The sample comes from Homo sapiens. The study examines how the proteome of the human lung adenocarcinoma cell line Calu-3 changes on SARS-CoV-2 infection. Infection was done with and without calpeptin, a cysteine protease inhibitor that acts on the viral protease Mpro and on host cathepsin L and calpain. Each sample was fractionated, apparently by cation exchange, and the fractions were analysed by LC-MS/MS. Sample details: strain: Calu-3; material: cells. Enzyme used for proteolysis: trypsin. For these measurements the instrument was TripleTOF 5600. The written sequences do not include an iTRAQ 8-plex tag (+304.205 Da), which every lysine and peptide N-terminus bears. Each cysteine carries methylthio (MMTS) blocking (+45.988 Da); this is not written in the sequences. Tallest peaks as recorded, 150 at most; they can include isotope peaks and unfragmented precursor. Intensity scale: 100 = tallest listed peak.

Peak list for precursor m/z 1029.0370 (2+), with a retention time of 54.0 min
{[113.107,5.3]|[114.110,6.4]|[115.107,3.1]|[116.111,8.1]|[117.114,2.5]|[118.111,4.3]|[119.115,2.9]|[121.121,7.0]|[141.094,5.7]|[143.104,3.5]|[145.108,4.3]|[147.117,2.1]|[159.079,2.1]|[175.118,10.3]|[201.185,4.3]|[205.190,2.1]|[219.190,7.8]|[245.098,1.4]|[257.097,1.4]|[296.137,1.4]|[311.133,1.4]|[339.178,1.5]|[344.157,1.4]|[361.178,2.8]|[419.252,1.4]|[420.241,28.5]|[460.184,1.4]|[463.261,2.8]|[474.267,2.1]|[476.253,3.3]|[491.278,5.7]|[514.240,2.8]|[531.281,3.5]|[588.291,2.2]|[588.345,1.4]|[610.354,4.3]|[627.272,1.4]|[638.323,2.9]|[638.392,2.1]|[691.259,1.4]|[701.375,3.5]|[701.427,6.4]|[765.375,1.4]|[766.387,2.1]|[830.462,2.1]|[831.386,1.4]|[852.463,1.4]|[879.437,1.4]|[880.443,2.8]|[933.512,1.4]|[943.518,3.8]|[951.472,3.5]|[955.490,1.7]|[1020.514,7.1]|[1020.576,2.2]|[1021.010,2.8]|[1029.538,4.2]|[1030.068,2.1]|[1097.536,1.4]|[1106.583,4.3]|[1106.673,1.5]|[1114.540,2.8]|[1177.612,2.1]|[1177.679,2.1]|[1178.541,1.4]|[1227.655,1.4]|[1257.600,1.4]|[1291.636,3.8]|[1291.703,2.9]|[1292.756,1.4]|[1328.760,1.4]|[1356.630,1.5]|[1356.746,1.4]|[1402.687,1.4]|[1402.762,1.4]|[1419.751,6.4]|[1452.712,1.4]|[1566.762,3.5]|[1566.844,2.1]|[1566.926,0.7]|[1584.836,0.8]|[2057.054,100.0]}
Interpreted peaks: 113.107 is tag reporter, 114.110 is tag reporter, 115.107 is tag reporter, 116.111 is tag reporter, 117.114 is tag reporter, 118.111 is tag reporter, 119.115 is tag reporter, 121.121 is tag reporter, 175.118 is y1, 344.157 is y3-NH3, 361.178 is y3, 420.241 is b1, 463.261 is y9-H2O²⁺, 474.267 is y4, 491.278 is b2, 531.281 is y5, 610.354 is a3, 766.387 is b4, 880.443 is b5, 943.518 is y9, 951.472 is b6, 1020.514 is precursor-NH3²⁺, 1021.010 is precursor-NH3²⁺ 13C, 1097.536 is b7-NH3, 1106.583 is y10, 1114.540 is b7, 1177.612 is y11, 1227.655 is b8, 1291.636 is y12, 1402.687 is y13-NH3, 1419.751 is y13, 1452.712 is b10-NH3, 1566.762 is y14, 2057.054 is precursor
Candidates:
- DAFQNAYLELGGLGER 0.99
Modified residues: only the fixed ones | Formula: C84[13C]7H141N24[15N]O29 | Matched intensity: 70% | Bond coverage: 12 of 15 | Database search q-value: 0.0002 | From protein: Sodium/potassium-transporting ATPase subunit alpha-1 (ATP1A1, P05023) | Protein positions: 536-551 | Protein's organism: Homo sapiens | Order not shown by the fragments: E9-G11, G14-E15